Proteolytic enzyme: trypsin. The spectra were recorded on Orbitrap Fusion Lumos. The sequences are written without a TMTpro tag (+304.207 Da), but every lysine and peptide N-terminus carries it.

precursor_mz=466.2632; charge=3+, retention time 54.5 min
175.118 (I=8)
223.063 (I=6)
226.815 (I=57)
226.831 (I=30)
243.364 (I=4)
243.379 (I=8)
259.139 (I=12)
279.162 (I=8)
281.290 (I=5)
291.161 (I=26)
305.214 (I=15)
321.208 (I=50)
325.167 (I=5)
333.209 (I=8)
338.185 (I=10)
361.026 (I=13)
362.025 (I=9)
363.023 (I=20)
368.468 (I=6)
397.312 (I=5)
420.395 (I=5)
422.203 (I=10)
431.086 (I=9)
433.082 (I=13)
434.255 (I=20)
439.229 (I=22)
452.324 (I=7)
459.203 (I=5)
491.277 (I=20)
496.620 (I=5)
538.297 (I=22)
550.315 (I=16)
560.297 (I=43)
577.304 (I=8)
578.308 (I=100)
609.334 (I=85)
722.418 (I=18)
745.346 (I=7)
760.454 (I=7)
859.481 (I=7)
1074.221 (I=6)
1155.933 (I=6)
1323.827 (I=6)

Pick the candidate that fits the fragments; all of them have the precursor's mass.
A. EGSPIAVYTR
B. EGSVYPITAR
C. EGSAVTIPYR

EGSPIAVYTR, option A.

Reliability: confident, 99%
Identified fragments:
b_3 578.308
y_5 609.334
b_3-H2O 560.297
y_3 439.229
y_4 538.297
b_1 434.255
b_2 491.277
y_6 722.418
a_3 550.315
intact tag 305.214
y_2-NH3 259.139
y_3-NH3 422.203
y_1 175.118
b_6 859.481